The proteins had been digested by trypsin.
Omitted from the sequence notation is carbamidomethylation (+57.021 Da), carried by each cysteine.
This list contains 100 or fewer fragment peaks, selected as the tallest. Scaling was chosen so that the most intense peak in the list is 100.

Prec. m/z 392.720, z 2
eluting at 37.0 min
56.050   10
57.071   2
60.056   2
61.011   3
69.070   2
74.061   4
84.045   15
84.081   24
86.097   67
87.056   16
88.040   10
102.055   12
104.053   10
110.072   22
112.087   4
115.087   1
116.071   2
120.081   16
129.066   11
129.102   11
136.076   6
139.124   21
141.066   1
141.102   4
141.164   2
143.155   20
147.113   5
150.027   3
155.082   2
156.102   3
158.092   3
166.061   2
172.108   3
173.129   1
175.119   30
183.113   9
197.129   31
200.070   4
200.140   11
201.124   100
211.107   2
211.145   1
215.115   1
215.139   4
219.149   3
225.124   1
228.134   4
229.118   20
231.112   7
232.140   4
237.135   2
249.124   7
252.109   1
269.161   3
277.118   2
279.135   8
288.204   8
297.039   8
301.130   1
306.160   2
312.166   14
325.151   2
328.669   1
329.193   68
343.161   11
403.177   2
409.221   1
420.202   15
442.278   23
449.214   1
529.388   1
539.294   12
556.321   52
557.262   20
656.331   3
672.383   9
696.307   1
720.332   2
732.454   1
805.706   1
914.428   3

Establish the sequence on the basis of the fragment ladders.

Taking the precursor at m/z 392.720 with its charge of 2+, we get a neutral mass of 783.425 Da.

y series, C-terminal residue first, counted from water plus a proton (19.018):
y1 175.119: +156.101 = R
y2 232.140: +57.021 = G
y3 329.193: +97.053 = P
y4 442.278: +113.085 = L/I
y5 556.321: +114.043 = N
Last y ion to whole peptide (MH+): 228.11 = a gap, perhaps D + L/I, or E + V, or M + P

b ions: N-terminus first, starting mass one proton (1.007):
b2 229.118: +228.111 = a gap, perhaps D + L/I, or E + V, or M + P
b3 343.161: +114.043 = N

Putting the steps together: (228.111 Da)NLPGR. This is not a full sequence. L stands for leucine or isoleucine, which have the same mass.

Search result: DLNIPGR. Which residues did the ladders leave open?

228.111: DL, 228.111 by calculation
Total: 783.424 Da calculated, 783.425 Da from the precursor.

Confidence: 99%
Peaks accounted for: y1 at 175.119; y2 at 232.140; y3 at 329.193; y4 at 442.278; y5 at 556.321; b2 at 229.118; b3 at 343.161; y1-17 at 158.092; y2-17 at 215.115; y3-17 at 312.166; y5-17 at 539.294; b2-18 at 211.107; b3-18 at 325.151; a1 at 88.040; a2 at 201.124; int. PG at 155.082; int. LN-28 at 200.140; int. IP at 211.145; int. LN at 228.134; imm(L/I) at 86.097; imm(N) at 87.056; imm(R-17) at 112.087